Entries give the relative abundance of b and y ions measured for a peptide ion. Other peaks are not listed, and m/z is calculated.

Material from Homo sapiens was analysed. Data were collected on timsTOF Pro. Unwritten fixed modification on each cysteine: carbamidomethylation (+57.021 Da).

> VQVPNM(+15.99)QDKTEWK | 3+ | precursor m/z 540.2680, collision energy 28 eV
BEGIN PEAKS
> 228.134|43 (b2)
> 333.192|36 (y2)
> 462.235|24 (y3)
> 563.282|6 (y4)
> 579.285|5 (b10++)
> 598.274|38 (y9++)
> 646.801|100 (y10++)
> 685.334|12 (b6)
> 691.377|26 (y5)
> 696.335|31 (y11++)
> 736.846|34 (b12++)
> 760.364|27 (y12++)
> 806.404|27 (y6)
> 934.463|24 (y7)
> 1292.594|5 (y10)
END PEAKS

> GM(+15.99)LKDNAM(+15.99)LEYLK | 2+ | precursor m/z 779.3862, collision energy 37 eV
BEGIN PEAKS
> 423.260|73 (y3)
> 446.243|80 (b4)
> 552.303|40 (y4)
> 561.270|49 (b5)
> 665.387|28 (y5)
> 675.313|61 (b6)
> 746.350|63 (b7)
> 812.422|36 (y6)
> 883.459|40 (y7)
> 893.386|100 (b8)
> 997.502|78 (y8)
> 1006.470|52 (b9)
> 1112.529|53 (y9)
> 1135.512|14 (b10)
> 1240.624|59 (y10)
> 1298.576|48 (b11)
> 1353.708|13 (y11)
END PEAKS

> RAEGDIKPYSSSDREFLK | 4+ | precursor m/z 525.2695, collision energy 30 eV
BEGIN PEAKS
> 357.188|13 (b3)
> 407.265|14 (y3)
> 414.210|15 (b4)
> 491.254|13 (y8++)
> 515.769|12 (b9++)
> 529.237|100 (b5)
> 534.770|18 (y9++)
> 616.301|25 (y10++)
> 642.321|30 (b6)
> 646.318|11 (b12++)
> 664.828|43 (y11++)
> 692.409|8 (y5)
> 703.831|10 (b13++)
> 728.875|19 (y12++)
> 770.416|10 (b7)
> 807.436|4 (y6)
> 846.403|11 (b15++)
> 894.468|13 (y7)
> 919.937|13 (b16++)
> 981.500|17 (y8)
> 1068.532|8 (y9)
> 1231.595|8 (y10)
END PEAKS

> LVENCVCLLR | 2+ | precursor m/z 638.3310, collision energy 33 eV
BEGIN PEAKS
> 288.203|44 (y2)
> 342.202|35 (b3)
> 401.287|26 (y3)
> 456.245|11 (b4)
> 561.318|63 (y4)
> 616.276|61 (b5)
> 660.386|52 (y5)
> 715.344|36 (b6)
> 820.417|59 (y6)
> 934.460|70 (y7)
> 988.459|10 (b8)
> 1063.502|100 (y8)
> 1162.571|30 (y9)
END PEAKS

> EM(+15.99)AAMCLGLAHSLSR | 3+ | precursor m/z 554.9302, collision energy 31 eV
BEGIN PEAKS
> 277.085|50 (b2)
> 300.167|82 (y5++)
> 375.235|32 (y3)
> 392.227|51 (y7++)
> 419.159|17 (b4)
> 420.738|70 (y8++)
> 462.267|29 (y4)
> 477.280|100 (y9++)
> 550.200|48 (b5)
> 557.295|64 (y10++)
> 599.326|90 (y5)
> 622.816|36 (y11++)
> 658.334|37 (y12++)
> 670.363|18 (y6)
> 701.320|33 (b13++)
> 783.447|37 (y7)
> 840.469|59 (y8)
> 880.336|24 (b8)
> 953.553|28 (y9)
> 1113.583|29 (y10)
> 1244.624|32 (y11)
END PEAKS

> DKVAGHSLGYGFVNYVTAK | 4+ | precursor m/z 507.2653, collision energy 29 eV
BEGIN PEAKS
> 218.150|31 (y2)
> 244.129|28 (b2)
> 291.168|22 (y5++)
> 319.198|100 (y3)
> 414.235|31 (b4)
> 418.266|73 (y4)
> 433.230|28 (b9++)
> 543.272|40 (b11++)
> 581.329|16 (y5)
> 608.315|54 (b6)
> 616.807|33 (b12++)
> 695.347|16 (b7)
> 695.372|35 (y6)
> 794.441|33 (y7)
> 842.428|31 (y16++)
> 865.453|31 (b9)
> 1085.537|24 (b11)
> 1232.606|32 (b12)
END PEAKS

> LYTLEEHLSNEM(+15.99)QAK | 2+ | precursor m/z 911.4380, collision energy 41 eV
BEGIN PEAKS
> 277.155|80 (b2)
> 346.208|88 (y3)
> 378.202|100 (b3)
> 491.286|19 (b4)
> 493.244|54 (y4)
> 620.329|85 (b5)
> 622.286|60 (y5)
> 736.329|86 (y6)
> 749.372|81 (b6)
> 823.361|31 (y7)
> 886.430|35 (b7)
> 936.445|76 (y8)
> 999.515|79 (b8)
> 1073.504|40 (y9)
> 1086.547|54 (b9)
> 1202.547|36 (y10)
> 1329.632|15 (b11)
> 1331.590|38 (y11)
> 1444.674|14 (y12)
> 1545.721|29 (y13)
END PEAKS

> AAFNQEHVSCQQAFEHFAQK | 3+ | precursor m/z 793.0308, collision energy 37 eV
BEGIN PEAKS
> 275.171|24 (y2)
> 290.150|20 (b3)
> 315.672|71 (y5++)
> 346.208|36 (y3)
> 404.193|76 (b4)
> 453.727|72 (y7++)
> 489.246|64 (y8++)
> 493.277|51 (y4)
> 532.251|32 (b5)
> 553.275|44 (y9++)
> 617.304|47 (y10++)
> 630.336|47 (y5)
> 636.775|69 (b11++)
> 661.294|24 (b6)
> 697.320|24 (y11++)
> 700.804|40 (b12++)
> 736.323|41 (b13++)
> 740.836|36 (y12++)
> 759.378|100 (y6)
> 790.370|36 (y13++)
> 798.353|31 (b7)
> 809.857|26 (b14++)
> 858.899|50 (y14++)
> 874.378|43 (b15++)
> 897.421|43 (b8)
> 906.447|36 (y7)
> 923.420|49 (y15++)
> 942.908|42 (b16++)
> 977.484|89 (y8)
> 984.453|16 (b9)
> 987.450|35 (y16++)
> 1016.442|38 (b17++)
> 1044.471|78 (y17++)
> 1051.960|20 (b18++)
> 1105.542|15 (y9)
> 1115.990|80 (b19++)
> 1118.005|16 (y18++)
> 1144.484|29 (b10)
> 1153.524|38 (y19++)
> 1233.601|16 (y10)
> 1272.543|18 (b11)
> 1480.664|17 (y12)
END PEAKS

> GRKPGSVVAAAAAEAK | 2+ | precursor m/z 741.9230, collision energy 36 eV
BEGIN PEAKS
> 218.150|86 (y2)
> 347.193|64 (y3)
> 418.230|100 (y4)
> 439.278|50 (b4)
> 489.267|50 (y5)
> 560.304|83 (y6)
> 631.341|97 (y7)
> 702.378|40 (y8)
> 781.468|76 (b8)
> 801.446|100 (y9)
> 852.505|36 (b9)
> 923.542|34 (b10)
> 994.579|63 (b11)
> 1065.616|40 (b12)
> 1136.653|76 (b13)
> 1141.621|70 (y13)
END PEAKS

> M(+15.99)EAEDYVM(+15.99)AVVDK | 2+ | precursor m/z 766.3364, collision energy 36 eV
BEGIN PEAKS
> 262.140|36 (y2)
> 277.085|60 (b2)
> 348.122|100 (b3)
> 361.208|62 (y3)
> 460.277|52 (y4)
> 477.165|54 (b4)
> 531.314|13 (y5)
> 592.192|16 (b5)
> 678.349|66 (y6)
> 755.255|32 (b6)
> 777.417|54 (y7)
> 854.324|40 (b7)
> 940.481|22 (y8)
> 1001.359|34 (b8)
> 1055.508|66 (y9)
> 1072.396|56 (b9)
> 1171.465|12 (b10)
> 1184.550|25 (y10)
> 1255.588|24 (y11)
> 1270.533|30 (b11)
> 1384.630|6 (y12)
END PEAKS

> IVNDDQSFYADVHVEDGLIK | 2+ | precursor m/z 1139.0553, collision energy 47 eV
BEGIN PEAKS
> 430.302|100 (y4)
> 442.230|58 (b4)
> 557.257|13 (b5)
> 674.372|100 (y6)
> 685.315|63 (b6)
> 772.347|34 (b7)
> 773.440|50 (y7)
> 910.499|87 (y8)
> 919.416|57 (b8)
> 1009.568|14 (y9)
> 1082.479|59 (b9)
> 1124.595|13 (y10)
> 1153.516|14 (b10)
> 1268.543|30 (b11)
> 1358.695|53 (y12)
END PEAKS

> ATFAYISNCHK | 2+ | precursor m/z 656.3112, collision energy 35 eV
BEGIN PEAKS
> 284.172|33 (y2)
> 320.160|56 (b3)
> 391.198|5 (b4)
> 444.202|31 (y3)
> 554.261|11 (b5)
> 558.245|17 (y4)
> 645.277|100 (y5)
> 667.345|20 (b6)
> 758.361|22 (y6)
> 921.425|37 (y7)
> 992.462|25 (y8)
> 1139.530|9 (y9)
END PEAKS

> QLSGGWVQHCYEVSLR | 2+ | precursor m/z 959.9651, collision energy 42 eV
BEGIN PEAKS
> 242.150|40 (b2)
> 288.203|35 (y2)
> 329.182|77 (b3)
> 375.235|61 (y3)
> 386.203|100 (b4)
> 474.303|72 (y4)
> 603.346|51 (y5)
> 629.304|55 (b6)
> 856.431|22 (b8)
> 926.440|19 (y7)
> 993.490|21 (b9)
> 1063.499|39 (y8)
> 1290.626|50 (y10)
> 1445.627|47 (b12)
END PEAKS